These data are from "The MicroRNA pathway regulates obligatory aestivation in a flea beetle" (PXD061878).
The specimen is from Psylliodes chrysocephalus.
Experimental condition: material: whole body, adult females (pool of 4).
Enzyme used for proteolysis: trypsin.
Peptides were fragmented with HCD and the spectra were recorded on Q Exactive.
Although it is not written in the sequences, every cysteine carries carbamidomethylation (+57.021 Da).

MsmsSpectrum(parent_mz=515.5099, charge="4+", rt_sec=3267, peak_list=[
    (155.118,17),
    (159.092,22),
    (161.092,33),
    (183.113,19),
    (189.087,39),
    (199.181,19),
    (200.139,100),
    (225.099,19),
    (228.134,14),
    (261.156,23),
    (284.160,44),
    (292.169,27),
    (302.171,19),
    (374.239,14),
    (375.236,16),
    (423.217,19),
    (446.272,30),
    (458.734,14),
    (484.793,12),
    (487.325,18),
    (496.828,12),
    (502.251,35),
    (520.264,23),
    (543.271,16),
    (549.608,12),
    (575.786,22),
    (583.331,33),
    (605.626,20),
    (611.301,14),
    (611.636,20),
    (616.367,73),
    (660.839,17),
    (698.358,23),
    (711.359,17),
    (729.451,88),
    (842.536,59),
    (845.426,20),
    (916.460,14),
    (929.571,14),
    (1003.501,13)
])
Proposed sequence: NIWSHTGLFSAFDHASIR, probability 99%
Protein: Cytochrome c1, heme protein, mitochondrial (PSYICH_LOCUS10182, A0A9P0D3K0)
Measured neutral mass: 2058.010 Da
Residues whose order the peaks leave open: N1-I2, W3-S4, G7-L8, S16-R18
Assigned peaks:
ion	m/z
immonium W	159.092
a(2)	200.139
int(SH)	225.099
b(2)	228.134
y(5)++	292.169
y(3)	375.236
y(7)++	423.217
y(4)	446.272
y(8)++	458.734
y(9)++	502.251
y(14)+++	520.264
y(10)++	575.786
y(5)	583.331
y(16)+++	611.301
y(16)+++ isotope	611.636
y(12)++	660.839
y(6)	698.358
y(13)++	711.359
y(7)	845.426
y(8)	916.460
y(9)	1003.501
Likely interfering peptide: TSLIELLNK/2 at m/z 515.81, with b(2) 189.087, y(2) 261.156, b(3) 302.171, y(3) 374.239, y(4) 487.325, y(5) 616.367, y(6) 729.451, y(7) 842.536, y(8) 929.571